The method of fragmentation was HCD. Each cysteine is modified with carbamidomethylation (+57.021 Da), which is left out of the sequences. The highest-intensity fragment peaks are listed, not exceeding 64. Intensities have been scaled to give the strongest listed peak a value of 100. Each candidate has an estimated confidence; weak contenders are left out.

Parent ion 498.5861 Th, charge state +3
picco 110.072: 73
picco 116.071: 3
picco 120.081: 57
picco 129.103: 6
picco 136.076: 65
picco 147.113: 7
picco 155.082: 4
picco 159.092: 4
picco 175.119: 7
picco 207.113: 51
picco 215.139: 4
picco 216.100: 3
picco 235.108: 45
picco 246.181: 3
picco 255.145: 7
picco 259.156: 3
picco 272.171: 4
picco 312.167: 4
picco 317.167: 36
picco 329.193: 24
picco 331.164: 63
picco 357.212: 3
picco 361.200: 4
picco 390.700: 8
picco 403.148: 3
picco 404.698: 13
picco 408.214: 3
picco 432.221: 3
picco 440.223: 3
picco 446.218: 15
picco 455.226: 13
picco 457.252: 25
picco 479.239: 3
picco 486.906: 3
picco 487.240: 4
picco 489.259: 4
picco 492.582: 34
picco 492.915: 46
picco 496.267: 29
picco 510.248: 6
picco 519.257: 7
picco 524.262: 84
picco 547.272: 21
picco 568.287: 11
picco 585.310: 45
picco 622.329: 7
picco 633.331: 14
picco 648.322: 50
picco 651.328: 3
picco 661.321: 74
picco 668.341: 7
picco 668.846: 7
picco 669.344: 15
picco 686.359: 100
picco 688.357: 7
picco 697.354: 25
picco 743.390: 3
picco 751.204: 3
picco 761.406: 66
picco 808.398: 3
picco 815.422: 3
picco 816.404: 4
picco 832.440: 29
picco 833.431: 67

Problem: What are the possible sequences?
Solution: RFGYHFTQQGPR
Match probability: 99%
Close rivals: -

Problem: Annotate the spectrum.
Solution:
110.072  immonium H
120.081  immonium F
136.076  immonium Y
155.082  int(GP)
175.119  y1
255.145  y2-NH3
272.171  y2
312.167  y3-NH3
329.193  y3
331.164  b5^2+
361.200  b3
404.698  b6^2+
408.214  y7-H2O^2+
440.223  y4-NH3
446.218  b7-H2O^2+
455.226  b7^2+
457.252  y4
492.582  precursor-H2O^3+
492.915  precursor-NH3^3+
496.267  a4
510.248  b8-H2O^2+
519.257  b8^2+
524.262  b4
568.287  y5-NH3
585.310  y5
661.321  b5
668.341  y6-H2O
686.359  y6
808.398  b6
815.422  y7-H2O
816.404  y7-NH3
833.431  y7

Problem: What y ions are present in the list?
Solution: y1, y2, y3, y4, y5, y6 and y7.